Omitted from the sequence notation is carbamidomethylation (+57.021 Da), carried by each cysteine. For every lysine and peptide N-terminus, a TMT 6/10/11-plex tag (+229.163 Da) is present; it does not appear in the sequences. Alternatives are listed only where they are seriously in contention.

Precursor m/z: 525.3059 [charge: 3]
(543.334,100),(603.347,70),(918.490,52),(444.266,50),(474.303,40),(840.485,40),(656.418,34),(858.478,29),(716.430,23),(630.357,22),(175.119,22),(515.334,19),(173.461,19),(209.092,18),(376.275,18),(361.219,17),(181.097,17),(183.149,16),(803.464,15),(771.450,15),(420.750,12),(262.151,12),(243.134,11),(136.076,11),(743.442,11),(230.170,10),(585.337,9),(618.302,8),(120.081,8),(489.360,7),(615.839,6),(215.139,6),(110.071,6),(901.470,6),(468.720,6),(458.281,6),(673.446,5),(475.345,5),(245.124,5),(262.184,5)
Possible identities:
1. VDVIN(deam)SIEIVSR (99%)
Mods: deamidation on N5
Monoisotopic mass: 1572.8926 Da
Matched intensity: 69%
Bond coverage: 10 of 11
Source protein: Nuclear pore membrane glycoprotein 210-like (NUP210L, Q5VU65)
Position in protein: 125-136
Neutral mass: 1572.896 Da
Fragment assignments: y1 at 175.119, int. IE-CO at 215.139, whole tag at 230.170, int. IE at 243.134, y2-NH3 at 245.124, y2 at 262.151, y3 at 361.219, b2 at 444.266, y4 at 474.303, a3 at 515.334, b3 at 543.334, y5-H2O at 585.337, y5 at 603.347, b4 at 656.418, y6 at 716.430, b5 at 771.450, y7 at 803.464, b6 at 858.478, y8-NH3 at 901.470, y8 at 918.490

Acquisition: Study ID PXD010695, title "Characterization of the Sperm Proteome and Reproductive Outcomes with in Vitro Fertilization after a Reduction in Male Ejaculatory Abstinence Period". Organism of origin: Homo sapiens. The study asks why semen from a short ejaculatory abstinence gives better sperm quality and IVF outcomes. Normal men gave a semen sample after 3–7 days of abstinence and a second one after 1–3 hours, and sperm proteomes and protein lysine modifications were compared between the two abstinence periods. Peptides were generated by digestion with trypsin. Precursors were fragmented using HCD; instrument: Orbitrap Fusion.